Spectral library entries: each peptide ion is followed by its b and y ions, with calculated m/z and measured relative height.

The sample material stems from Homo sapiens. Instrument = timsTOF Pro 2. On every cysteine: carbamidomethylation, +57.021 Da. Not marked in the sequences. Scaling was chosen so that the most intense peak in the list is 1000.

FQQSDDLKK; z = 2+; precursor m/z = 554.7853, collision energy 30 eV
276.13 → 1000 <b(2)>
388.29 → 657 <y(3)>
404.19 → 486 <b(3)>
491.22 → 143 <b(4)>
503.32 → 714 <y(4)>
618.35 → 564 <y(5)>
705.38 → 757 <y(6)>
833.44 → 964 <y(7)>
834.36 → 521 <b(7)>
961.49 → 421 <y(8)>

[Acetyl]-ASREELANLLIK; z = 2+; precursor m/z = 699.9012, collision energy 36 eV
486.23 → 124 <b(4)>
615.27 → 144 <b(5)>
784.53 → 1000 <y(7)>
913.57 → 232 <y(8)>
1026.52 → 32 <b(9)>
1042.61 → 28 <y(9)>
1252.69 → 10 <b(11)>

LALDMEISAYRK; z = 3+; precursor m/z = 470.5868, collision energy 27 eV
303.21 → 150 <y(2)>
312.68 → 183 <y(5) 2+>
369.22 → 251 <y(6) 2+>
413.24 → 142 <b(4)>
433.74 → 168 <y(7) 2+>
466.28 → 199 <y(3)>
499.26 → 276 <y(8) 2+>
537.31 → 432 <y(4)>
544.28 → 82 <b(5)>
556.77 → 172 <y(9) 2+>
613.32 → 117 <y(10) 2+>
624.35 → 1000 <y(5)>
648.83 → 251 <y(11) 2+>
673.32 → 159 <b(6)>
737.43 → 231 <y(6)>
866.47 → 353 <y(7)>
997.51 → 130 <y(8)>
1112.54 → 166 <y(9)>

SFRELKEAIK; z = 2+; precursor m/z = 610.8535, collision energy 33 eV
260.20 → 1000 <y(2)>
331.23 → 774 <y(3)>
460.28 → 852 <y(4)>
588.37 → 443 <y(5)>
761.43 → 539 <b(6)>
890.47 → 696 <b(7)>
961.51 → 896 <b(8)>
1074.59 → 783 <b(9)>

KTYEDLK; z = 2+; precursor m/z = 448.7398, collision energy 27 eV
522.26 → 591 <b(4)>
637.28 → 613 <b(5)>
667.33 → 824 <y(5)>
750.37 → 535 <b(6)>
768.38 → 1000 <y(6)>

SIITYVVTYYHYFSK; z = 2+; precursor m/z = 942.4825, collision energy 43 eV
234.14 → 302 <y(2)>
314.21 → 751 <b(3)>
381.21 → 946 <y(3)>
415.26 → 1000 <b(4)>
544.28 → 587 <y(4)>
578.32 → 426 <b(5)>
677.39 → 665 <b(6)>
681.34 → 765 <y(5)>
776.46 → 232 <b(7)>
844.40 → 728 <y(6)>
877.50 → 168 <b(8)>
1007.46 → 581 <y(7)>
1040.57 → 164 <b(9)>
1108.51 → 973 <y(8)>
1203.63 → 329 <b(10)>
1207.58 → 826 <y(9)>
1306.65 → 550 <y(10)>
1340.69 → 81 <b(11)>
1469.71 → 258 <y(11)>
1503.75 → 178 <b(12)>
1570.76 → 161 <y(12)>
1683.84 → 84 <y(13)>